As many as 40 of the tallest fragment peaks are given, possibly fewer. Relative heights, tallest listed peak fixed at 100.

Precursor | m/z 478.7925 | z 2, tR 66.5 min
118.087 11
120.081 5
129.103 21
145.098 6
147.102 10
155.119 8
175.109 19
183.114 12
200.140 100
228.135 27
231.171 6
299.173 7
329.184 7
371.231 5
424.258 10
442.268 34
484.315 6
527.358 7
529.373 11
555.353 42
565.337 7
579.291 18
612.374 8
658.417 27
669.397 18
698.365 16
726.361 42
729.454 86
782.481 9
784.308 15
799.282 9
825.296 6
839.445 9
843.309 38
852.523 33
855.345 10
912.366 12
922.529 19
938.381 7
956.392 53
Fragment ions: 118.087 y1 +V; 175.109 y2 +G; 529.373 y5 +KLI; 658.417 y6 +E; 729.454 y7 +A; 228.135 b2 +NL; 299.173 b3 +A; 669.397 b6 +EKL; 782.481 b7 +I; 200.140 a2; 329.184 int AEK; 371.231 int EKL; 442.268 int LAEK; 484.315 int EKLI
Proposed peptide: NLAEKLIGV (99%)
PTMs: none
Chemical formula: C43H77N11O13
Calculated mass: 955.5702 Da
Matched intensity: 46%
Cleavages seen: 6 of 8
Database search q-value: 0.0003
From protein: Ral GTPase-activating protein subunit beta (RALGAPB, Q86X10)
Location: 190-198
Stretches of unproven order: N1-L2, K5-L6

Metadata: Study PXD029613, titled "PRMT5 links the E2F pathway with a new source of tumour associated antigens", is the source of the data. The biological source of the sample is Homo sapiens. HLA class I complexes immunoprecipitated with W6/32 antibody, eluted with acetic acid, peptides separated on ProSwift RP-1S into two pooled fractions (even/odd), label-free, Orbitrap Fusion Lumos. Experimental condition: strain: HCT116; material: colon cancer cells. Data were acquired on peptides that had not been treated with a protease. Tandem mass spectra were obtained on Orbitrap Fusion Lumos.